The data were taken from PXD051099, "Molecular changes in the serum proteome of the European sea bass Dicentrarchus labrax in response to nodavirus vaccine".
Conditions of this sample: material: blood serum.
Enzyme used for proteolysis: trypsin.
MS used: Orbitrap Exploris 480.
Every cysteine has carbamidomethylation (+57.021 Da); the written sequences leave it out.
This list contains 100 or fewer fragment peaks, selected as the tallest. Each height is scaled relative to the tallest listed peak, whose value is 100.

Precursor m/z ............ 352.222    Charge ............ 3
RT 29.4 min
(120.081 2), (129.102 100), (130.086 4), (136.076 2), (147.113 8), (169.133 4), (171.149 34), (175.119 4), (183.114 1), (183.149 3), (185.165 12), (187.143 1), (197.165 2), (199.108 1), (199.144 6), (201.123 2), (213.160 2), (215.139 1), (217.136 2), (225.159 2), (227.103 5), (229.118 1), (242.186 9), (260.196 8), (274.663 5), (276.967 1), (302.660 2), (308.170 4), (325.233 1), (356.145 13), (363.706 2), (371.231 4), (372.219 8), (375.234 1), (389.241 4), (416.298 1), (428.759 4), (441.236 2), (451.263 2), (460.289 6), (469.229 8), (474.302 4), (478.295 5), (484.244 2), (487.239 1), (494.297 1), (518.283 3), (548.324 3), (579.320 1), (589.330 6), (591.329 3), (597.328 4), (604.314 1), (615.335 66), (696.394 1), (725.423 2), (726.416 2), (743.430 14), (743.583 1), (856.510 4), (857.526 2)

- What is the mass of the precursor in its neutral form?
  1053.644 Da, calculated as (m/z − 1.00728) × 3.

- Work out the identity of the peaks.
  147.113 (y(1)), 260.196 (y(2)), 389.241 (y(3)), 518.283 (y(4)), 615.335 (y(5)), 308.170 (y(5)^2+), 743.430 (y(6)), 372.219 (y(6)^2+), 856.510 (y(7)), 428.759 (y(7)^2+), 478.295 (y(8)^2+), 199.144 (b(2)), 129.102 (y(1)-H2O), 130.086 (y(1)-NH3), 242.186 (y(2)-H2O), 371.231 (y(3)-H2O), 597.328 (y(5)-H2O), 725.423 (y(6)-H2O), 363.706 (y(6)-NH3^2+), 171.149 (a(2)), 185.165 (int VL-CO), 199.108 (int PE-CO), 213.160 (int VL), 227.103 (int PE), 356.145 (int PEE), 469.229 (int PEEL)

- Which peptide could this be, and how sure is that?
  VVLKPEELK
Match probability: 99%

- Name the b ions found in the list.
  b2.

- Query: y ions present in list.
  y1, y2, y3, y4, y5, y6, y7 and y8.